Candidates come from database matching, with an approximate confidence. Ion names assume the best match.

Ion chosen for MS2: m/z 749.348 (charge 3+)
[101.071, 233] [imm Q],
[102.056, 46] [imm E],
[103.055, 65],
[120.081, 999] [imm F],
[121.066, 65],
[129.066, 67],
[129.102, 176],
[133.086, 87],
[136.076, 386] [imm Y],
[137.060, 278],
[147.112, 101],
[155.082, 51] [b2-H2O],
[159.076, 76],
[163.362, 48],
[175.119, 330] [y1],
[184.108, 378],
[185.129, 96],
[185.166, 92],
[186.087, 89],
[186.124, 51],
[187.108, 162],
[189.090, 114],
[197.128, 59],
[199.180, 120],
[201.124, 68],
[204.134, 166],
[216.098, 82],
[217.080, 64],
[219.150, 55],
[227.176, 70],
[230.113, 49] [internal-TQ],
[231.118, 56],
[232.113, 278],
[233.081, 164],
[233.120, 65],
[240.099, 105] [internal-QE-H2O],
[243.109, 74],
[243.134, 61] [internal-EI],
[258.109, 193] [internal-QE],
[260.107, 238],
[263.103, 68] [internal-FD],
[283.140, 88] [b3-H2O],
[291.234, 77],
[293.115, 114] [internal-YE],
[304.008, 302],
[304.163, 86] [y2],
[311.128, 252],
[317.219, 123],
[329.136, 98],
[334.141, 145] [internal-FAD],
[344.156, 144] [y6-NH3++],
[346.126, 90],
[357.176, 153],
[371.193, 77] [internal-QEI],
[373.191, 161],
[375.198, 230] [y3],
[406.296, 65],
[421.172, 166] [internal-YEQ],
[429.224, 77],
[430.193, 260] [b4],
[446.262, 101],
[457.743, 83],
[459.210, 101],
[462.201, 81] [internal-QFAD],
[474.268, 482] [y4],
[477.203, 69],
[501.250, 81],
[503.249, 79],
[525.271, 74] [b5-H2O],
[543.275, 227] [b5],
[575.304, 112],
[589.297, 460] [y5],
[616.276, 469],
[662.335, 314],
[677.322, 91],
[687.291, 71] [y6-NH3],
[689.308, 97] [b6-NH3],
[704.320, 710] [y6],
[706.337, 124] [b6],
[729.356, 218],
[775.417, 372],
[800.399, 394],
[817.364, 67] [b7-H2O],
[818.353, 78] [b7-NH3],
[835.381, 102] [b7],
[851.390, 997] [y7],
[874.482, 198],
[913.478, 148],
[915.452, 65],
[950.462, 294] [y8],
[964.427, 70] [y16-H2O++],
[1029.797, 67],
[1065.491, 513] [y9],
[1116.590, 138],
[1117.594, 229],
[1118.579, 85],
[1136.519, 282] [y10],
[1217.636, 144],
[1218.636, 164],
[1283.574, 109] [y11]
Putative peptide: ATQEIYEQFADVFDDVAER
Est. probability: 99%
Next best: none
Modifications: none
Molecular formula: C99H144N24O36
Matched intensity: 50%
Bonds covered: 15 of 18
Protein match: Ferritin-like protein (napA, A0AAI8MLH8)
Species: Helicobacter cinaedi
Residues whose order the peaks leave open: A1-E4

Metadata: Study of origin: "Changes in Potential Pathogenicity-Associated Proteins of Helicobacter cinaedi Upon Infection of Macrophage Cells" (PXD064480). The biological source of the sample is Helicobacter cinaedi CCUG 18818 = ATCC BAA-847. Conditions of this sample: strain: ATCC BAA-847. Proteolytic enzyme: trypsin. Instrument for these spectra: Q Exactive HF.